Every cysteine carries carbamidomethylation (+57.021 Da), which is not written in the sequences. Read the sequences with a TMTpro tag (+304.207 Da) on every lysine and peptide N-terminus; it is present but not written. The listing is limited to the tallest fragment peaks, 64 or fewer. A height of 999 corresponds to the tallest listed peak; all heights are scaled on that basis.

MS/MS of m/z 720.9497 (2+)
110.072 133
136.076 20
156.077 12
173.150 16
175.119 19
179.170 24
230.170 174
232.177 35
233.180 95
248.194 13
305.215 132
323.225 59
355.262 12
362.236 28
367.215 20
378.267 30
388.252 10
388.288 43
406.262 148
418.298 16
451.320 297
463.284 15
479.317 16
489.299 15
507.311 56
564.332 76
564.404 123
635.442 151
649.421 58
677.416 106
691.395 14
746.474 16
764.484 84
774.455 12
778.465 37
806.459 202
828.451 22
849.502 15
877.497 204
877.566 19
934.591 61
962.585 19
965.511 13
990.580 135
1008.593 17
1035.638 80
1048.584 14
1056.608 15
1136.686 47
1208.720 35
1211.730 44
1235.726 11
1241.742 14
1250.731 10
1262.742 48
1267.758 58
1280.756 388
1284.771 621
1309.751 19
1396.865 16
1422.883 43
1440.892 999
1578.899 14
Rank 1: TTGLEALK
Match confidence: confident, 99%
Formula: C52[13C]14H115N11[15N]4O19
Share of listed intensity explained: 58%
Bonds covered: 7 of 7
Observed mass: 1439.885 Da
Annotated peaks:
110.072 133 none
136.076 20 none
156.077 12 none
173.150 16 none
175.119 19 none
179.170 24 none
230.170 174 none
232.177 35 none
233.180 95 none
248.194 13 none
305.215 132 tag ion
323.225 59 none
355.262 12 none
362.236 28 none
367.215 20 none
378.267 30 a1
388.252 10 none
388.288 43 none
406.262 148 b1
418.298 16 none
451.320 297 y1
463.284 15 none
479.317 16 a2
489.299 15 b2-H2O
507.311 56 b2
564.332 76 b3
564.404 123 y2
635.442 151 y3
649.421 58 a4
677.416 106 b4
691.395 14 none
746.474 16 y4-H2O
764.484 84 y4
774.455 12 none
778.465 37 a5
806.459 202 b5
828.451 22 none
849.502 15 a6
877.497 204 b6
877.566 19 y5
934.591 61 y6
962.585 19 a7
965.511 13 none
990.580 135 b7
1008.593 17 none
1035.638 80 y7
1048.584 14 none
1056.608 15 none
1136.686 47 none
1208.720 35 none
1211.730 44 none
1235.726 11 none
1241.742 14 none
1250.731 10 none
1262.742 48 none
1267.758 58 none
1280.756 388 none
1284.771 621 none
1309.751 19 none
1396.865 16 none
1422.883 43 none
1440.892 999 prec
1578.899 14 none

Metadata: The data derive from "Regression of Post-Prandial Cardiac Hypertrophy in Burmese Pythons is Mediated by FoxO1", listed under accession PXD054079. The sample was sourced from Python bivittatus. Conditions of this sample: material: heart ventricle tissue; mixed: pooled feeding timepoints (TMT multiplex). The peptides result from digestion with trypsin. The instrument in this experiment was Q Exactive HF-X. The peak lists were processed by MaxQuant, which moves fragments of known charge to their 1+ m/z.